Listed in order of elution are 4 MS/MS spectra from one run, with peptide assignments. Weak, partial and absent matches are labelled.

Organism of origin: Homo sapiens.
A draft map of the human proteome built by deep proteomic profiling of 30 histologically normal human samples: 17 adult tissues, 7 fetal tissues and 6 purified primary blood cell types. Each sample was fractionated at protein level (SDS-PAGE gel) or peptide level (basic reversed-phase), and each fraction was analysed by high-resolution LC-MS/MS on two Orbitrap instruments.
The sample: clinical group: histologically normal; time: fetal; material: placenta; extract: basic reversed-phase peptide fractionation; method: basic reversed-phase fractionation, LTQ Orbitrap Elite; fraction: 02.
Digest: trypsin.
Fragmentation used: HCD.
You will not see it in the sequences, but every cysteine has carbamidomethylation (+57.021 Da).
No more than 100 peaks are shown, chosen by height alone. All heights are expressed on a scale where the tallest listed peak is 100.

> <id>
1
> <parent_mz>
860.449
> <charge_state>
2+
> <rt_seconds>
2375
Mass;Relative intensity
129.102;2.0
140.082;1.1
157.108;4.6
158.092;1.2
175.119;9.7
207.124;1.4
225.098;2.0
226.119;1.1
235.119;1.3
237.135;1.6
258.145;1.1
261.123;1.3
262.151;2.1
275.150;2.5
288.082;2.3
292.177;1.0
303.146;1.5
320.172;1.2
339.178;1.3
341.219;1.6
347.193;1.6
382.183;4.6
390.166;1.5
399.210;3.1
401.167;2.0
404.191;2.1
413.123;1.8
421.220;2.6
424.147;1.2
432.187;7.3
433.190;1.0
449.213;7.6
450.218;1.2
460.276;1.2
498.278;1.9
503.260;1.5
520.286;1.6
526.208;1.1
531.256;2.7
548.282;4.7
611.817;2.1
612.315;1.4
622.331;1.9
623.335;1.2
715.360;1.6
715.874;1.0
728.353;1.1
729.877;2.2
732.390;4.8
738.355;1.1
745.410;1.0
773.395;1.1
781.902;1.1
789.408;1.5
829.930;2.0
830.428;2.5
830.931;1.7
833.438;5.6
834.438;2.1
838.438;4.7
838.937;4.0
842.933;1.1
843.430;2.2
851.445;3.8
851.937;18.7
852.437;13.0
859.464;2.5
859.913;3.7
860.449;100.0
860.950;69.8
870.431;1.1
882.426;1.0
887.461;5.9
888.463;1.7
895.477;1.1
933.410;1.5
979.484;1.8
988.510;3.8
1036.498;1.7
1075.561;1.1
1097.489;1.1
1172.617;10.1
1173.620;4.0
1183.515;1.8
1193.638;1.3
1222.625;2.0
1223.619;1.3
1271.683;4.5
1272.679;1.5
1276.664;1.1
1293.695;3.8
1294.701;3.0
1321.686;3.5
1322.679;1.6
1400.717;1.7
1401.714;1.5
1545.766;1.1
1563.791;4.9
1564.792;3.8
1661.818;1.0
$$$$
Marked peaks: 175.119 is y1, 262.151 is y2, 399.210 is y3, 498.278 is y4, 732.390 is y6, 833.438 is y7, 1075.561 is y9, 1172.617 is y10, 1271.683 is y11, 1400.717 is y12, 1563.791 is y13, 320.172 is b2, 449.213 is b3, 548.282 is b4, 887.461 is b7, 988.510 is b8, 1222.625 is b10, 611.817 is b10^2, 1321.686 is b11, 729.877 is b12^2, 773.395 is b13^2, 157.108 is y1-H2O, 158.092 is y1-NH3, 382.183 is y3-NH3, 715.360 is y6-NH3, 303.146 is b2-NH3, 432.187 is b3-NH3, 531.256 is b4-NH3, 870.431 is b7-NH3, 292.177 is a2, 421.220 is a3, 520.286 is a4, 859.464 is a7, 1293.695 is a11, 851.445 is p-H2O^2, 851.937 is p-NH3^2, 860.449 is p^2, 207.124 is internal PH-CO, 225.098 is internal HS, 235.119 is internal PH, 237.135 is internal HV, 433.190 is b3-NH3 iso1, 450.218 is b3 iso1, 612.315 is b10^2 iso1, 834.438 is y7 iso1, 852.437 is p-NH3^2 iso1, 860.950 is p^2 iso1, 888.463 is b7 iso1, 1173.620 is y10 iso1, 1223.619 is b10 iso1, 1272.679 is y11 iso1, 1294.701 is a11 iso1, 1322.679 is b11 iso1, 1401.714 is y12 iso1, 1564.792 is y13 iso1
Match: RYEVPLETPHVHSR
Est. probability: 99%
PTMs: none
Formula: C76H118N24O22
Share of listed intensity explained: 83%
Stretches of unproven order: L6-E7, P9-H10

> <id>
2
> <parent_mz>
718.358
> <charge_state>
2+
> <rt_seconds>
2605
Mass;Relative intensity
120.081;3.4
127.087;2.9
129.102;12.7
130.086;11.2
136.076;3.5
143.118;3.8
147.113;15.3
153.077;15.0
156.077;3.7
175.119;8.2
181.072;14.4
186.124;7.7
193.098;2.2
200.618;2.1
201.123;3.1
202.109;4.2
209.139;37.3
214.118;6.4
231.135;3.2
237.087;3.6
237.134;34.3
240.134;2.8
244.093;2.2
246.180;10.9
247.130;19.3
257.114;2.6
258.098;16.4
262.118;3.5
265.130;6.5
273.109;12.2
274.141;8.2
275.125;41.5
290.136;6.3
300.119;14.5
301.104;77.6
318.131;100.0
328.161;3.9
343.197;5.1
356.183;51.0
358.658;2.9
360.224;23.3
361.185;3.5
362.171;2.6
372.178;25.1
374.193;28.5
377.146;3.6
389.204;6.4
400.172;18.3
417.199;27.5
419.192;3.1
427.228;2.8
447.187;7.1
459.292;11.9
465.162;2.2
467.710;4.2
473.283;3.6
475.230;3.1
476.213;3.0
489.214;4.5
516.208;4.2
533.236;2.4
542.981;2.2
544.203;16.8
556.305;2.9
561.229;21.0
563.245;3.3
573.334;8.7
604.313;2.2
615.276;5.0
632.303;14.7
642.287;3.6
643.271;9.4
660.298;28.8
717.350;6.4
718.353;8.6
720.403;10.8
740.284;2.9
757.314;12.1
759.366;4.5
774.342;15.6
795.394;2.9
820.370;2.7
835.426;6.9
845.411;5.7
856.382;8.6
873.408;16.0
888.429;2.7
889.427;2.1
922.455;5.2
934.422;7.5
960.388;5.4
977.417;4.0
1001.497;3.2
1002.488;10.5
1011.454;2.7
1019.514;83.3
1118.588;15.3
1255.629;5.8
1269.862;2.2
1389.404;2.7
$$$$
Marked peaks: 147.113 is y1, 246.180 is y2, 360.224 is y3, 459.292 is y4, 573.334 is y5, 720.403 is y6, 835.426 is y7, 922.455 is y8, 1019.514 is y9, 1118.588 is y10, 181.072 is b1, 318.131 is b2, 417.199 is b3, 358.658 is b6^2, 977.417 is b8, 489.214 is b8^2, 129.102 is y1-H2O, 130.086 is y1-NH3, 343.197 is y3-NH3, 556.305 is y5-NH3, 1001.497 is y9-H2O, 1002.488 is y9-NH3, 300.119 is b2-H2O, 960.388 is b8-NH3, 153.077 is a1, 290.136 is a2, 389.204 is a3, 718.353 is p^2, 328.161 is internal NVN, 361.185 is internal FNV, 377.146 is internal DFN, 427.228 is internal NVNV, 447.187 is internal PSDF, 475.230 is internal FNVN, 476.213 is internal DFNV, 561.229 is internal PSDFN, 660.298 is internal PSDFNV, 120.081 is F immonium
Match: [Carbamyl]-HHVPSDFNVNVK
Est. probability: 99%
PTMs: carbamylation on the N-terminus
Formula: C63H94N20O19
Share of listed intensity explained: 46%
Stretches of unproven order: none

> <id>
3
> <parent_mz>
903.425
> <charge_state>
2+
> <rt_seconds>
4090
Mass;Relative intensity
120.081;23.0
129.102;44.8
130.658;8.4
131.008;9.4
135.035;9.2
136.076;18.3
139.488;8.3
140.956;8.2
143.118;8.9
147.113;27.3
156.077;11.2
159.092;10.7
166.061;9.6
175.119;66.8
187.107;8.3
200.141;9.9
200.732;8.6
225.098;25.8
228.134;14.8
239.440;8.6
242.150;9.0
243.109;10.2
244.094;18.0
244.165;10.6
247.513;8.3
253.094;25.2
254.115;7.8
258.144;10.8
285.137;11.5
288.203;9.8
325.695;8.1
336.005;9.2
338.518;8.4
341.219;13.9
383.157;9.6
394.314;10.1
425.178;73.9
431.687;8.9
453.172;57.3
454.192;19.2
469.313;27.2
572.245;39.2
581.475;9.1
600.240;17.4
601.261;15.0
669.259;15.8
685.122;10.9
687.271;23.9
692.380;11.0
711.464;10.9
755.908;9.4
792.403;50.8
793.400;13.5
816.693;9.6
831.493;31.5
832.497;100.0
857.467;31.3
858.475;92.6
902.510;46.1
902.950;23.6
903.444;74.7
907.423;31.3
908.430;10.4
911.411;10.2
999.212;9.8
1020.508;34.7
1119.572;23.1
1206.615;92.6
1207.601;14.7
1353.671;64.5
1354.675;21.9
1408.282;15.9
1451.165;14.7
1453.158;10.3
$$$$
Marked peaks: 175.119 is y1, 288.203 is y2, 792.403 is y6, 907.423 is y7, 1020.508 is y8, 1119.572 is y9, 1206.615 is y10, 1353.671 is y11, 453.172 is b4, 600.240 is b5, 687.271 is b6, 669.259 is b6-H2O, 425.178 is a4, 572.245 is a5, 120.081 is F immonium, 793.400 is y6 iso1, 908.430 is y7 iso1, 1354.675 is y11 iso1
Match: AEDHFSVIDFNQ[Deamidated]NIR
Est. probability: 55%
Next best: AEDHFSVIDFN[Deamidated]QNIR (30%); AEDHFSVIDFNQN[Deamidated]IR (10%)
The fragments leave the site open.

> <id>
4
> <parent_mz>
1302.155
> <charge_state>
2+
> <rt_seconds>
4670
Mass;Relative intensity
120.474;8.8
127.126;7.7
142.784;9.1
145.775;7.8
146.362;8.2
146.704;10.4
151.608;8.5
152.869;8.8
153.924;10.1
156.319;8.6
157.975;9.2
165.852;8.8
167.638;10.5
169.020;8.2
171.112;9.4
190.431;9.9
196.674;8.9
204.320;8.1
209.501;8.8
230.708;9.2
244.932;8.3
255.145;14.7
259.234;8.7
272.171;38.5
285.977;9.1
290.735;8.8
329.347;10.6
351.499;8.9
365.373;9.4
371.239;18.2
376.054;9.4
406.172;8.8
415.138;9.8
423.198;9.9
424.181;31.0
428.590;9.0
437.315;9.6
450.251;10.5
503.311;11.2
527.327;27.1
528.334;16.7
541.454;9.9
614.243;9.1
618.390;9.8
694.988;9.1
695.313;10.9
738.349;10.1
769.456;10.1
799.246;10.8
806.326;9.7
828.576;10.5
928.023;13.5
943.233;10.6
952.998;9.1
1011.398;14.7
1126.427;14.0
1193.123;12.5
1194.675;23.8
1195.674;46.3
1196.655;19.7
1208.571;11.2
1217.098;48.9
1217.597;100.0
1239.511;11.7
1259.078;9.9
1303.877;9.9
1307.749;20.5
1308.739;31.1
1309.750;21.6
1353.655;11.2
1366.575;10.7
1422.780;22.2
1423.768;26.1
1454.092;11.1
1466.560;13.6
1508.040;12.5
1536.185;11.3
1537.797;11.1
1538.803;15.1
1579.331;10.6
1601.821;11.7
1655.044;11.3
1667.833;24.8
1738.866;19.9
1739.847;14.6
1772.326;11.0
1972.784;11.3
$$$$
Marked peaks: 272.171 is y2, 371.239 is y3, 527.327 is y5, 769.456 is y7, 1195.674 is y11, 1308.739 is y12, 1423.768 is y13, 1538.803 is y14, 1667.833 is y15, 1738.866 is y16, 1217.098 is y23^2, 171.112 is b2, 255.145 is y2-NH3, 1208.571 is y23-NH3^2, 423.198 is internal PPNN, 528.334 is y5 iso1, 1217.597 is y23^2 iso1, 1309.750 is y12 iso1
Match: AVPPNNSNAAEDDLPTVELQ[Deamidated]GVVPR
Est. probability: 90%
PTMs: deamidation on Q20
Formula: C111H179N31O41
Share of listed intensity explained: 39%
Stretches of unproven order: A1-V2, P3-A9, P15-E18, L19-Q20, G21-V22, P24-R25